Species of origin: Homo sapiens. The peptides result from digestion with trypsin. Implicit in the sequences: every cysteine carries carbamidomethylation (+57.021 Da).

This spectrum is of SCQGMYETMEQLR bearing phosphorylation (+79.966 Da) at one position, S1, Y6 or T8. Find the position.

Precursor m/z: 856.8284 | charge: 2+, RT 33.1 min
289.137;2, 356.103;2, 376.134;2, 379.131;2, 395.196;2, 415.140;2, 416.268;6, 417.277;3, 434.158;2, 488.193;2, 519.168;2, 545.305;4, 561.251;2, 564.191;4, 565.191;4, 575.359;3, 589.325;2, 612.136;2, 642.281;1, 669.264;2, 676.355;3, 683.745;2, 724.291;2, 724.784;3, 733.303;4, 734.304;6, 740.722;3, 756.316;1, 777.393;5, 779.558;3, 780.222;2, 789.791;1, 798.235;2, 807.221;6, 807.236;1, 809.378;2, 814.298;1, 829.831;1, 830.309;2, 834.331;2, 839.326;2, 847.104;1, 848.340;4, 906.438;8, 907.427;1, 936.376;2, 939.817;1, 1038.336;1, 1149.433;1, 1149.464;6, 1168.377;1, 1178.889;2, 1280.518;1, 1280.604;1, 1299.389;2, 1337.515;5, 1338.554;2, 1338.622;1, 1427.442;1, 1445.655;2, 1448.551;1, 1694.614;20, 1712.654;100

Y6, not T8, is consistent with y6 at 777.393, b6 at 807.221 and y7 at 906.438. Y6, not S1, is consistent with b5 at 564.191, y8 at 1149.464 and y10 at 1337.515. The site is Y6: SCQGMY[+79.9663]ETMEQLR.

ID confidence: 99%
Labelled peaks:
1712.65  parent
906.44  y7
1149.46  y8
807.22  b6
416.27  y3
777.39  y6
1337.52  y10
564.19  b5
733.30  y11++
545.31  y4
676.36  y5
724.78  y11-NH3++
724.29  y11-H2O++
415.14  b4-H2O
376.13  b3
669.26  y10++
1280.52  y9
1448.55  y11-NH3